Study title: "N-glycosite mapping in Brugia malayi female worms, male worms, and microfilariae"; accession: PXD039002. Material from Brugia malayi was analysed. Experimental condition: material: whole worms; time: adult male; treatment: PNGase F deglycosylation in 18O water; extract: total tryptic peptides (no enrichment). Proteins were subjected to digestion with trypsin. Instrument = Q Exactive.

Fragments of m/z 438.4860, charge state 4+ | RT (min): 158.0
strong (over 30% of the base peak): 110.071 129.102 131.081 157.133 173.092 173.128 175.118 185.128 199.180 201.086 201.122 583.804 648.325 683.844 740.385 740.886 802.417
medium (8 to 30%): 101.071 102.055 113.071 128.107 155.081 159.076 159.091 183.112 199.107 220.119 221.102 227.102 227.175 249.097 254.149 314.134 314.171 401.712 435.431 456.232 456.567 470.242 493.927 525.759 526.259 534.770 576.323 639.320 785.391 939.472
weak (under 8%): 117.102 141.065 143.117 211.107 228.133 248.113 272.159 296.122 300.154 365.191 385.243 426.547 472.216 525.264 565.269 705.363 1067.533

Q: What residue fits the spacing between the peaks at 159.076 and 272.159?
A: For a gap of 113.083, the match is leucine or isoleucine (L/I), with residue mass 113.084.

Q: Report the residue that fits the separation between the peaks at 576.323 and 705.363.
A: The spacing comes out at 129.040. That corresponds to glutamate (E), residue mass 129.043.

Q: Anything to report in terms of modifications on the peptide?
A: No reportable modification.

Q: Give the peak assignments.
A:
- 101.07: Q immonium
- 102.06: E immonium
- 110.07: H immonium
- 131.08: a_2
- 141.07: b_2-H2O
- 157.13: LA-CO internal
- 159.08: b_2
- 159.09: W immonium
- 173.09: AE-CO internal
- 173.13: SI-CO internal
- 175.12: y_1
- 183.11: SI-H2O internal
- 185.13: LA internal
- 199.11: PE-CO internal
- 199.18: IL-CO internal
- 201.09: AE internal
- 201.12: SI internal
- 227.10: PE internal
- 227.18: IL internal
- 228.13: VQ internal
- 254.15: b_3-H2O
- 272.16: b_3
- 296.12: PES-H2O internal
- 300.15: AEV internal
- 314.13: PES internal
- 314.17: LAE internal
- 365.19: VQH internal
- 385.24: b_4
- 401.71: y_6^2
- 456.23: y_11^3
- 456.57: y_11^3 M+1
- 470.24: y_7^2
- 493.93: y_12^3
- 525.26: y_8-H2O^2
- 525.76: y_8-NH3^2
- 526.26: y_8-NH3^2 M+1
- 576.32: y_4
- 583.80: y_9^2
- 639.32: y_10-H2O^2
- 648.33: y_10^2
- 683.84: y_11^2
- 705.36: y_5
- 740.39: y_12^2
- 740.89: y_12^2 M+1
- 785.39: y_6-NH3
- 802.42: y_6
- 939.47: y_7
- 1067.53: y_8

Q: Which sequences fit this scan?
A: ASILAEVQHPESWKR
Conf.: almost certain

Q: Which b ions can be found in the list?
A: b2, b3 and b4.

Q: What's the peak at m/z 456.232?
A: The ion y_11^3 gives the peak at m/z 456.232; it corresponds to the last 11 residues (AEVQHPESWKR), charge 3+.